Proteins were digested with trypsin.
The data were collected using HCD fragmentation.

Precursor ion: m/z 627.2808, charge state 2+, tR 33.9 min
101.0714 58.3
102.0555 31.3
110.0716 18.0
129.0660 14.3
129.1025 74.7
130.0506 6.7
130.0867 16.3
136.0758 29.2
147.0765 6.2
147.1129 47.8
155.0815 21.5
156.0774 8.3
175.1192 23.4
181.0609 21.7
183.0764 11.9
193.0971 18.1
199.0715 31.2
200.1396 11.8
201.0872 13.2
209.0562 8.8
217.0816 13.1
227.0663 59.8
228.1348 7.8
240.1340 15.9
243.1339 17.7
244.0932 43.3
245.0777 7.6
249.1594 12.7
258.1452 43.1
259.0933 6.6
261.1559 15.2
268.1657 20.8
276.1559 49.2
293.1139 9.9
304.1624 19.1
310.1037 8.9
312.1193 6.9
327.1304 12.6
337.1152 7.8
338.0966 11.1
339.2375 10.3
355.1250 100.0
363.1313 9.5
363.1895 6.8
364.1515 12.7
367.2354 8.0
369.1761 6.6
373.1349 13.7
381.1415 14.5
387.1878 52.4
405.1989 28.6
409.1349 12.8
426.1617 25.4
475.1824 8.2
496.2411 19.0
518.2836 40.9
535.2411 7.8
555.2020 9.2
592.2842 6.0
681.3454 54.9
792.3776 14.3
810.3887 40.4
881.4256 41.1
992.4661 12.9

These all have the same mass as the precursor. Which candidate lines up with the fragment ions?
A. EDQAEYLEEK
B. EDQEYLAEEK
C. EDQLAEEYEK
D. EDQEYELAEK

A; EDQAEYLEEK. b and y ions matched in the spectrum: 9 for A, 6 for B, 5 for C and 5 for D.

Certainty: 0.98
Fragment assignments:
- 147.11: y1+
- 276.16: y2+
- 405.20: y3+
- 518.28: y4+
- 681.35: y5+
- 810.39: y6+
- 881.43: y7+
- 245.08: b2+
- 373.13: b3+
- 129.10: y1-H2O+
- 130.09: y1-NH3+
- 258.15: y2-H2O+
- 387.19: y3-H2O+
- 792.38: y6-H2O+
- 992.47: y8-NH3+
- 496.24: y8-H2O++
- 227.07: b2-H2O+
- 355.13: b3-H2O+
- 426.16: b4-H2O+
- 555.20: b5-H2O+
- 102.06: a1+
- 217.08: a2+
- 183.08: internal-AE-H2O
- 201.09: internal-AE
- 243.13: internal-LE
- 244.09: internal-DQ
- 259.09: internal-EE
- 293.11: internal-EY
- 364.15: internal-AEY
- 535.24: internal-EYLE
- 101.07: immonium Q
- 136.08: immonium Y